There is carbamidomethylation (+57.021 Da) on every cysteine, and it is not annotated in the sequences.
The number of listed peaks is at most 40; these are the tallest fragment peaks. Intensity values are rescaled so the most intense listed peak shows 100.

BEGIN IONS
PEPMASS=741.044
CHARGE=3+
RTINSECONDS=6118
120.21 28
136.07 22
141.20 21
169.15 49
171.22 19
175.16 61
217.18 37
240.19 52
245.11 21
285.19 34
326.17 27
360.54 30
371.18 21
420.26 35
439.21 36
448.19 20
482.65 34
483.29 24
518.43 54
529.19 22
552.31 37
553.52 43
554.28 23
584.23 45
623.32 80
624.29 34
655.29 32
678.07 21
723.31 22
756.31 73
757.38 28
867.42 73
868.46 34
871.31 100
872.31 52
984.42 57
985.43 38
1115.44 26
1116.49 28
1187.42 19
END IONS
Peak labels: {"y1 +R": 175.16, "y4 +FFD": 584.23, "y5 +A": 655.29, "y6 +T": 756.31, "y7 +D": 871.31, "y8 +I": 984.42, "y9 +M": 1115.44, "y12(2+) +PAA": 678.07, "b3 +TSH": 326.17, "b4 +L": 439.21, "b5 +L": 552.31, "b6 +A": 623.32, "b8 +PF": 867.42, "b9(2+) +P": 482.65, "b10(2+) +A": 518.43, "b11(2+) +A": 553.52, "imm. F": 120.21, "b6 iso1": 624.29, "y6 iso1": 757.38, "b8 iso1": 868.46, "y7 iso1": 872.31, "y8 iso1": 985.43}
Top candidate: TSHLLAPFPAAMIDTAFFDR (almost certain, 99%)
Formula: C103H153N25O28S | Calculated monoisotopic mass: 2220.1038 Da | Matched intensity: 67% | Backbone bonds with an ion: 14 of 19 | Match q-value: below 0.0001

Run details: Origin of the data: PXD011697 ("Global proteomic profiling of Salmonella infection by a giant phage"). Species of origin: Salmonella phage SPN3US. The peptides come from proteins digested with trypsin. Measured on Orbitrap Fusion Lumos. Fragment tolerance: 0.5 m/z.